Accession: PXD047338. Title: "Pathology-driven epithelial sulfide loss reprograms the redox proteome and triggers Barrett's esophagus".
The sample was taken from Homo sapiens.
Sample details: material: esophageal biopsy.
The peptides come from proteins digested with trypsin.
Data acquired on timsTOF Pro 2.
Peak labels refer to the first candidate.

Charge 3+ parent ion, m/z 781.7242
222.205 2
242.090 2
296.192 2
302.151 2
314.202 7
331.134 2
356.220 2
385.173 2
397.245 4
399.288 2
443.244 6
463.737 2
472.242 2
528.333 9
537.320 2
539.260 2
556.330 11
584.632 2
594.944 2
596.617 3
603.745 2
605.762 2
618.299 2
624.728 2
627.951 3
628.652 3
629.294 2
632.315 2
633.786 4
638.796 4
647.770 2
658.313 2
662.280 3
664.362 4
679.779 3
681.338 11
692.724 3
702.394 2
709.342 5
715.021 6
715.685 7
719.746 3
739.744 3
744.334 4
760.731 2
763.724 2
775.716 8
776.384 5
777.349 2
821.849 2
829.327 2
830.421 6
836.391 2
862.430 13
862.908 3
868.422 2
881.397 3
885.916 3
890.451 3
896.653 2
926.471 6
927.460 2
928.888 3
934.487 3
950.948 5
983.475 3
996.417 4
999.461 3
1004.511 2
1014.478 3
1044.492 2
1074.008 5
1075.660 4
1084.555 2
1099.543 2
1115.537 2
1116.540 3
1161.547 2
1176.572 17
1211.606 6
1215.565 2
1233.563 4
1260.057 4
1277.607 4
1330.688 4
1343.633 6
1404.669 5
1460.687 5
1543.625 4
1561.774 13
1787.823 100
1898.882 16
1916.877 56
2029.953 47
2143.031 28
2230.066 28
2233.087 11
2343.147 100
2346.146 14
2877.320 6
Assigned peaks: {"296.192": "b3-H2O", "314.202": "b3", "356.220": "internal ILE", "385.173": "internal PETG", "463.737": "y7++", "537.320": "y4", "556.330": "b5", "629.294": "y10-H2O++", "709.342": "b13++", "715.021": "y18+++", "775.716": "precursor-H2O+++", "885.916": "y15-NH3++", "926.471": "y7", "1115.537": "y19++", "1460.687": "y12", "1787.823": "y15", "1898.882": "y16-H2O", "1916.877": "y16", "2029.953": "y17", "2143.031": "y18", "2230.066": "y19", "2343.147": "precursor"}
Suggested sequence: ISILEPETGKDM[Oxidation]SPYEAYKR
Conf.: fairly high, 90%
Molecular formula: C103H163N25O35S; Theoretical neutral mass: 2342.1464 Da; Precursor mass error: +1.9 ppm; Protein match: Envoplakin (EVPL, Q92817); Organism: Homo sapiens; Neutral mass: 2342.151 Da